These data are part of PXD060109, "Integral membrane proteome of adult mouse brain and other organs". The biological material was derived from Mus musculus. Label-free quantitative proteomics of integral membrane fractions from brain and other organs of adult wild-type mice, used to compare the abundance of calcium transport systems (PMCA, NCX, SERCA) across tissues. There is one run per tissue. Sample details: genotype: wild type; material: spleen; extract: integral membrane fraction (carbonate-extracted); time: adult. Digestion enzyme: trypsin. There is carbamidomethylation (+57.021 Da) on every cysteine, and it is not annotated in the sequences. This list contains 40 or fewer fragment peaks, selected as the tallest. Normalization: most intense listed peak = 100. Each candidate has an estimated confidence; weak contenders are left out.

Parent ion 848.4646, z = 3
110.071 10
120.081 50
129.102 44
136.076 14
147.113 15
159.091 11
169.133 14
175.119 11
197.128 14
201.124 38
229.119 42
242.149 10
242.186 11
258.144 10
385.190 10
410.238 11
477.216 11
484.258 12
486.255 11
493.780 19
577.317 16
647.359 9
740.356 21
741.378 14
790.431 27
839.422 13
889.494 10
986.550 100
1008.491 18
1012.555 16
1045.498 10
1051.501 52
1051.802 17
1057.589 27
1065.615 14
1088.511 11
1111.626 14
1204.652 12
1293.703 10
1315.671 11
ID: VETGVLKPGMVVT[Formyl]FAPVNVTTEVK
Confidence in the match: 0.40
Precursor neutral mass: 2542.372 Da
Peak annotations: 147.113 -> y1 +K, 577.317 -> y5, 790.431 -> y7 +NV, 889.494 -> y8 +V, 986.550 -> y9 +P, 493.780 -> y9²⁺, 1057.589 -> y10 +A, 1204.652 -> y11 +F, 229.119 -> b2 +VE, 486.255 -> b5 +TGV, 1012.555 -> b10, 1111.626 -> b11 +V, 129.102 -> y1-H2O, 1315.671 -> y12-H2O, 201.124 -> a2, 169.133 -> int(PV-CO), 197.128 -> int(PV), 242.186 -> int(LK), 258.144 -> int(TGV), 385.190 -> int(PGMV), 410.238 -> int(PVNV), 484.258 -> int(PGMVV), 120.081 -> imm(F)